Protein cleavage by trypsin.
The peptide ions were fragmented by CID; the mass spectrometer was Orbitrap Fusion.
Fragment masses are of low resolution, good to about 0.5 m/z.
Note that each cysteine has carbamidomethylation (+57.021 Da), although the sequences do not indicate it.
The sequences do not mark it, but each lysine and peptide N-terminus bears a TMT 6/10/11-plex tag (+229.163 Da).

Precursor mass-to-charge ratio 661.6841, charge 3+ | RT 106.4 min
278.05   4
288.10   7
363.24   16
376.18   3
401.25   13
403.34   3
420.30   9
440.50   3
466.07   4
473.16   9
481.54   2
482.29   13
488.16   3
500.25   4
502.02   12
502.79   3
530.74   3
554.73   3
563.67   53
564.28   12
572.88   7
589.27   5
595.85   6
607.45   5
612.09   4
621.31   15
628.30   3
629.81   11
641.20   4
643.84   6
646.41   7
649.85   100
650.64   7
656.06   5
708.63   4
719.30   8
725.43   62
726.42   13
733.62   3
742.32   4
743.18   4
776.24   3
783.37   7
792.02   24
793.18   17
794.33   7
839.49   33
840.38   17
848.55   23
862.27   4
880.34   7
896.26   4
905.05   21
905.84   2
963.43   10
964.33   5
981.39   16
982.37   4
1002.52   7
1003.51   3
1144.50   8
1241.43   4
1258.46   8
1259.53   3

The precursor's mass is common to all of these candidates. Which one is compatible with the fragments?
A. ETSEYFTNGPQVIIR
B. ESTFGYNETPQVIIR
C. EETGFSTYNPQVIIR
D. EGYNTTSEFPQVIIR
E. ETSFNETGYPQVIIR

Best fit: C
Matching b and y ions: 12 for A, 8 for B, 19 for C, 9 for D and 9 for E.

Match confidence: 0.99
Annotated peaks:
* 725.43 = y6
* 563.67 = b8-H2O++
* 839.49 = y7
* 792.02 = b12++
* 848.55 = b13++
* 905.05 = b14++
* 840.38 = y7 M+1
* 981.39 = b7
* 363.24 = y6++
* 401.25 = y3
* 726.42 = y6 M+1
* 482.29 = y4-H2O or b7-H2O++
* 502.02 = y8++
* 629.81 = b9++
* 963.43 = b7-H2O
* 420.30 = y7++
* 1144.50 = b8
* 1258.46 = b9
* 572.88 = b8++
* 1002.52 = y8
* 646.41 = b4
* 880.34 = b6
* 288.10 = y2
* 595.85 = y10++
* 589.27 = b3
* 964.33 = b7-H2O M+1
* 500.25 = y4
* 742.32 = b11++
* 982.37 = b7 M+1
* 1003.51 = y8 M+1
* 488.16 = b2
* 1259.53 = b9 M+1